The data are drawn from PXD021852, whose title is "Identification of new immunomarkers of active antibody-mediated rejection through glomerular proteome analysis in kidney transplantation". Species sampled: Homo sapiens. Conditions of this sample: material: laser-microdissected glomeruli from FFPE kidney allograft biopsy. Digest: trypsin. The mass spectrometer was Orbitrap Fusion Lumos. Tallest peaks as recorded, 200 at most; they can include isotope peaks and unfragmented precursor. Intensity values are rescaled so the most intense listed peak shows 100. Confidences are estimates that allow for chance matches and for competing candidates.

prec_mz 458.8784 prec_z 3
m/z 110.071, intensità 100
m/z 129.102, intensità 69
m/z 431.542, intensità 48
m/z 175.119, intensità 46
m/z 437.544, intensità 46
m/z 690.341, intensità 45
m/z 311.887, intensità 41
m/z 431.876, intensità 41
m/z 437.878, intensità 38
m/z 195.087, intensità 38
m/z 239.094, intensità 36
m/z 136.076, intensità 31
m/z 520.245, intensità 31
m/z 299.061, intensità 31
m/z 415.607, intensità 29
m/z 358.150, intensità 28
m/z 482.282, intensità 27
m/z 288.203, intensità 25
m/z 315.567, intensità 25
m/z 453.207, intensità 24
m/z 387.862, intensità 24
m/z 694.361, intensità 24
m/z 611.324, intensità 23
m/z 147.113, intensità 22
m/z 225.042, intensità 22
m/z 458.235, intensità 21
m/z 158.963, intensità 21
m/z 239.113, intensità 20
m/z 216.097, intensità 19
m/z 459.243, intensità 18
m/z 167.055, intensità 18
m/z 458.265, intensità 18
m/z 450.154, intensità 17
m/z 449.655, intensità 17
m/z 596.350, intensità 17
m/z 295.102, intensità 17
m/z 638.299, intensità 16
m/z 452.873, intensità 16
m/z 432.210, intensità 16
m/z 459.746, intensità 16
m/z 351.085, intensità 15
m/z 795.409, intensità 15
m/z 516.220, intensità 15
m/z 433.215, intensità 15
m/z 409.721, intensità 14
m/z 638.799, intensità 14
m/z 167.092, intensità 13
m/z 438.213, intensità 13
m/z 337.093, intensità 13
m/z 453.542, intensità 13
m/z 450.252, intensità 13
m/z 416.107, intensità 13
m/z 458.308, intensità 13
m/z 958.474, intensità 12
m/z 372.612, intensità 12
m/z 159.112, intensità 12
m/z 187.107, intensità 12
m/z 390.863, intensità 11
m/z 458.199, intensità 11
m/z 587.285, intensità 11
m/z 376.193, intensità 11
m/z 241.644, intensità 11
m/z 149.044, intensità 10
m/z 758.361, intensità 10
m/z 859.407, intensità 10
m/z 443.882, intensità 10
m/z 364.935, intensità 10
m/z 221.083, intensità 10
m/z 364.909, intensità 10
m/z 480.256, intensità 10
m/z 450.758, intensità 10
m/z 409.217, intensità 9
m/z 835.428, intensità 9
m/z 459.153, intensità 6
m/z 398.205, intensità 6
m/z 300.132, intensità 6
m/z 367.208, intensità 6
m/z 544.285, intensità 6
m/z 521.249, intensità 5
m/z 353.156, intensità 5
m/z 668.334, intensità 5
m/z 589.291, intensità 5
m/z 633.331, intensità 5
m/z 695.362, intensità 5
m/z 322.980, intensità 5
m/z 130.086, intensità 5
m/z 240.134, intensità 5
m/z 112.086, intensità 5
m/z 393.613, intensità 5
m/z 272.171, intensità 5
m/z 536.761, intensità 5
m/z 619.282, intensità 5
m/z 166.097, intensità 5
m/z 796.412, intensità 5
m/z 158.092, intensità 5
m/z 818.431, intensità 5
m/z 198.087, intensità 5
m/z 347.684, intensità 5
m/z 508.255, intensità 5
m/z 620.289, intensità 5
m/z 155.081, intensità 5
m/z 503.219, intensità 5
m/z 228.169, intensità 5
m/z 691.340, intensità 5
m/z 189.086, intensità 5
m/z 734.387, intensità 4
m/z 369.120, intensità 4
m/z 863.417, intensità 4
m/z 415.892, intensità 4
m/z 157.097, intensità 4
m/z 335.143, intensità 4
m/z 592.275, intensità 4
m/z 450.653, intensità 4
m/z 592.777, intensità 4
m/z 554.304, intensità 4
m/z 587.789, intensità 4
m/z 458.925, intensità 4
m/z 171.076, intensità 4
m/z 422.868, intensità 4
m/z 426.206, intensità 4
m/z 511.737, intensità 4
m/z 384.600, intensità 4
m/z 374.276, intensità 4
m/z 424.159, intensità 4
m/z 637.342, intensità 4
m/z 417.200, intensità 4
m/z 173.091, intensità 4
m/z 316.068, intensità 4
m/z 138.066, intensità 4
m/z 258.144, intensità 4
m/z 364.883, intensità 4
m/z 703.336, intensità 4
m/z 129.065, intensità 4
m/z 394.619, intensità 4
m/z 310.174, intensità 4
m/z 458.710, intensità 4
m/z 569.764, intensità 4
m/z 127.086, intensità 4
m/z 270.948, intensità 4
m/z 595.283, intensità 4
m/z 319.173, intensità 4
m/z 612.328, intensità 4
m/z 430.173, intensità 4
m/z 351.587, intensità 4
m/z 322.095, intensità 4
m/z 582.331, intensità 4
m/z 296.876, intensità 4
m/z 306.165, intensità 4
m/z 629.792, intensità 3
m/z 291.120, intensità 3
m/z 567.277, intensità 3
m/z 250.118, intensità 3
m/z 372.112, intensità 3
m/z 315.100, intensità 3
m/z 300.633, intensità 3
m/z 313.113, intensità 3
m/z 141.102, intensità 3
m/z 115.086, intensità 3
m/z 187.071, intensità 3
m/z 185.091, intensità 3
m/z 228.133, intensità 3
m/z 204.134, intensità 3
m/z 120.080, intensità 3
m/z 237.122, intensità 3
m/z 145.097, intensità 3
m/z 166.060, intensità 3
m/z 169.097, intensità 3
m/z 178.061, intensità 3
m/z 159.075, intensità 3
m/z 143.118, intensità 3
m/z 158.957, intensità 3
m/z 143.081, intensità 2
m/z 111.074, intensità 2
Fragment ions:
H immonium: 110.071
H immonium M+1: 111.074
R-NH3 immonium: 112.086
Y immonium: 136.076
y1-NH3: 158.092
y1: 175.119
b2: 239.113
y3++: 241.644
y2: 288.203
b5-H2O++: 300.132
b5-H2O++ M+1: 300.633
y4++: 306.165
b3-H2O: 335.143
b3: 353.156
prec-CH4SO+++: 437.544
prec-CH4SO+++ M+1: 437.878
prec-CH4SO+++ M+2: 438.213
prec-H2O+++: 452.873
prec-NH3+++: 453.207
prec-NH3+++ M+1: 453.542
y3: 482.282
y7-NH3++: 503.219
y7++: 511.737
b4: 516.220
y9-CH4SO++: 587.285
y9-CH4SO++ M+1: 587.789
y4: 611.324
y4 M+1: 612.328
y9++: 619.282
y5-CH4SO: 694.361
y5-CH4SO M+1: 695.362
y5: 758.361
y6-CH4SO: 795.409
y6-CH4SO M+1: 796.412
y6: 859.407
y7-CH4SO: 958.474
Possible identities:
#1 HTNYTM[Oxidation]EH[Carbamidomethyl]IR [0.90]
Theoretical neutral mass: 1373.6146 Da; Precursor error: -0.9 ppm; Bond coverage: 9 of 9; Neutral mass: 1373.613 Da